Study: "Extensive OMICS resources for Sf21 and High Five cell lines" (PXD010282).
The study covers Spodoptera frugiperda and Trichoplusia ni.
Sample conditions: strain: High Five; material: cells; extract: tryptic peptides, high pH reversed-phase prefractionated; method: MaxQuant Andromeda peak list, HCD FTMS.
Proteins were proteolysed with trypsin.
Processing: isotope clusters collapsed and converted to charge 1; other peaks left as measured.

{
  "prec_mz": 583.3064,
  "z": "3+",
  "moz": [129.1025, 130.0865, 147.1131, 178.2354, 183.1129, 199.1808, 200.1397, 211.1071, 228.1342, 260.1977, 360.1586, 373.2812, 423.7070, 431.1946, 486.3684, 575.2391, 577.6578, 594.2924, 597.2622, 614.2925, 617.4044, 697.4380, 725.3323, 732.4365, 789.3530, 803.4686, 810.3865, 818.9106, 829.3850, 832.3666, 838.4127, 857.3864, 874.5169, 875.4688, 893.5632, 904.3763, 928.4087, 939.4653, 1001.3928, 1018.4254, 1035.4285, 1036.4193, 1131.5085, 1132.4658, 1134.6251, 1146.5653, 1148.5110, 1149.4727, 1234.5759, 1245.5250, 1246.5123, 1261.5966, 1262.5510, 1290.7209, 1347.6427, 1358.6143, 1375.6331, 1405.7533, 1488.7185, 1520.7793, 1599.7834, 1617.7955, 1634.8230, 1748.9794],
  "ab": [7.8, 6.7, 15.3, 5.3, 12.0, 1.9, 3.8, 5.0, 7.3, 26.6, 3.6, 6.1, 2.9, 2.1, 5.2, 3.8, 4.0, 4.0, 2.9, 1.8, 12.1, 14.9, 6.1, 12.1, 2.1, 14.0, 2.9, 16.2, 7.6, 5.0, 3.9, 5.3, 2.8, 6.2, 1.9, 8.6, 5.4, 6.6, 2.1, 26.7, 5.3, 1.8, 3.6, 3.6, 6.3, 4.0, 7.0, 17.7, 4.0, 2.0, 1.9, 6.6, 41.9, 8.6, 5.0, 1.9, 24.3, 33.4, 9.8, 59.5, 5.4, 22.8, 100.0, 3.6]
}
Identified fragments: 147.11 y1, 260.20 y2, 373.28 y3, 486.37 y4, 617.40 y5, 732.44 y6, 803.47 y7, 1134.63 y10, 1290.72 y11, 1405.75 y12, 1520.78 y13, 1634.82 y14, 228.13 b2, 614.29 b5, 1131.51 b10, 1262.55 b11, 1375.63 b12, 1488.72 b13, 129.10 y1-18, 130.09 y1-17, 1617.80 y14-17, 211.11 b2-17, 597.26 b5-17, 857.39 b7-17, 928.41 b8-17, 1245.53 b11-17, 1358.61 b12-17, 200.14 a2, 1347.64 a12, 360.16 DML internal, 431.19 ADML internal
Suggested sequence: LNDDRPYAADMLILK - very strong, 99%
Precursor mass error: -0.0 ppm; Share of listed intensity explained: 69%; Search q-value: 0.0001; Measured neutral mass: 1746.897 Da